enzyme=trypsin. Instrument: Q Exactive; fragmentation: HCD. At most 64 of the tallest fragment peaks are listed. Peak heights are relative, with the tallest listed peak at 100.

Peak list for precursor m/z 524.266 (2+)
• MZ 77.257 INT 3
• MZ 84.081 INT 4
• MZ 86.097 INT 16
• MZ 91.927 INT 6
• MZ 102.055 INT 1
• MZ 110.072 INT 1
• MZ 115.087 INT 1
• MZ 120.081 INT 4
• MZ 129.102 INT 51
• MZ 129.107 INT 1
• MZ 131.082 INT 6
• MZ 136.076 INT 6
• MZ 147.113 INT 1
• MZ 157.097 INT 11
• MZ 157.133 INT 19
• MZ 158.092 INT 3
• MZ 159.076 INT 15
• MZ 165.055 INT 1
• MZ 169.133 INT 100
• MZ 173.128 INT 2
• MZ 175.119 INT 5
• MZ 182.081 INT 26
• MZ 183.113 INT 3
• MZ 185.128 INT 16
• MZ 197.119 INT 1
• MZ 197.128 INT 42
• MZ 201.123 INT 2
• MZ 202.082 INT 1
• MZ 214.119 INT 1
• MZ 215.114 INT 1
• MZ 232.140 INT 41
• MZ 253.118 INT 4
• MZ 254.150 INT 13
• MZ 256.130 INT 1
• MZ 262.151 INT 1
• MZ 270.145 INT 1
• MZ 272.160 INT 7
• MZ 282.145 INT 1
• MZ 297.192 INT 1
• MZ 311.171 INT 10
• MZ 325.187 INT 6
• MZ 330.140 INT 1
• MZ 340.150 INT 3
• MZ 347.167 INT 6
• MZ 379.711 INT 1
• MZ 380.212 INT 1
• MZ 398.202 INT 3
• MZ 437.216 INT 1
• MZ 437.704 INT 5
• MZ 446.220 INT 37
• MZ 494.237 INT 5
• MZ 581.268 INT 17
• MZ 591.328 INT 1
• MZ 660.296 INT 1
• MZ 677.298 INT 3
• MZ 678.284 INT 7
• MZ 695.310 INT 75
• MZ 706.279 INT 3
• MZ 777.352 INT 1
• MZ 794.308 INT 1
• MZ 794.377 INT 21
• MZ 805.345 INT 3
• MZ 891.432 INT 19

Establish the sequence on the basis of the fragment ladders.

With m/z 524.266 and charge 2+, the precursor has a neutral mass of 1046.517 Da.

The y series goes from the C-terminus, and its starting value is water plus a proton (19.018):
y1 175.119: +156.101 = R
y2 232.140: +57.021 = G
y3 347.167: +115.027 = D
y4 494.237: +147.070 = F
y5 581.268: +87.031 = S
y6 695.310: +114.042 = N
y7 794.377: +99.067 = V
y8 891.432: +97.055 = P
Mass difference, last y ion to MH+: 156.09 = perhaps R, or G + V (order unknown)

b series read N-terminus first; origin at a proton (1.007):
b(n) 157.097: +156.090 = perhaps R, or G + V (order unknown)
b(n) 254.150: +97.053 = P

The steps fix (156.090 Da)PVNSFDGR, where a mass stands for residues that they leave open.

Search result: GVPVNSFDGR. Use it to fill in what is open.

Gap 156.090 -> GV (156.090)
The peptide's calculated mass is 1046.515 Da.

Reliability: 99%
Peak identities: 169.133 = int VP-CO | 695.310 = y6 | 129.102 = a2 | 197.128 = int VP | 232.140 = y2 | 446.220 = y8++ | 794.377 = y7 | 891.432 = y8 | 581.268 = y5 | 254.150 = b3 | 157.097 = b2 | 311.171 = int PVN | 678.284 = y6-NH3 | 347.167 = y3 | 494.237 = y4 | 437.704 = y8-NH3++ | 175.119 = y1 | 120.081 = immonium F | 158.092 = y1-NH3 | 677.298 = y6-H2O | 398.202 = int PVNS | 330.140 = y3-NH3 | 437.216 = y8-H2O++ | 777.352 = y7-NH3 | 202.082 = int NS | 214.119 = int VN | 215.114 = y2-NH3 | 660.296 = int PVNSFD